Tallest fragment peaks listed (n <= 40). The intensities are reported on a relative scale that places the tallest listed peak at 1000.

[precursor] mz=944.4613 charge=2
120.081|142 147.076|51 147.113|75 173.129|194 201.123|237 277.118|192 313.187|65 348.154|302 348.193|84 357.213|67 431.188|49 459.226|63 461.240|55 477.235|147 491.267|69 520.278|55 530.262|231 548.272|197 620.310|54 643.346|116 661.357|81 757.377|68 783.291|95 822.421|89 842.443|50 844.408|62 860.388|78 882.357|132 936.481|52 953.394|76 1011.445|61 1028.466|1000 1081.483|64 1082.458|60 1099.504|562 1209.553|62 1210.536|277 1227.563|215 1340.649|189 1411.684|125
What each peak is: immonium F at 120.08, y(1) at 147.11, a(2) at 173.13, b(2) at 201.12, int FE at 277.12, int ALQ at 313.19, int FEA at 348.15, b(3) at 348.19, b(4)-H2O at 459.23, int FEAL at 461.24, b(4) at 477.24, y(4) at 491.27, a(5) at 520.28, b(5)-H2O at 530.26, b(5) at 548.27, y(5) at 620.31, b(6)-H2O at 643.35, b(6) at 661.36, b(8)-H2O at 842.44, y(15)^2 at 844.41, y(9)-NH3 at 1011.45, y(9) at 1028.47, y(10)-H2O at 1081.48, y(10) at 1099.50, y(11)-H2O at 1209.55, y(11)-NH3 at 1210.54, y(11) at 1227.56, y(12) at 1340.65, y(13) at 1411.68
Best candidate: TVFEALQAPACHENMVK
Confidence: confident
Precursor mass error: +3.3 ppm | Share of listed intensity explained: 86% | Source protein: AP-2 complex subunit alpha-1 (Ap2a1, P17426) | Position in protein: 482-498 | Protein's organism: Mus musculus | Observed mass: 1886.908 Da | Stretches of unproven order: T1-V2, P9-H12, N14-V16

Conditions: Organism: Mus musculus. The sample: strain: C57BL/10J; extract: SDS lysate, MED FASP LysC and trypsin digest. Protein digestion was performed with trypsin. MS instrument: Q Exactive HF | fragmentation: HCD.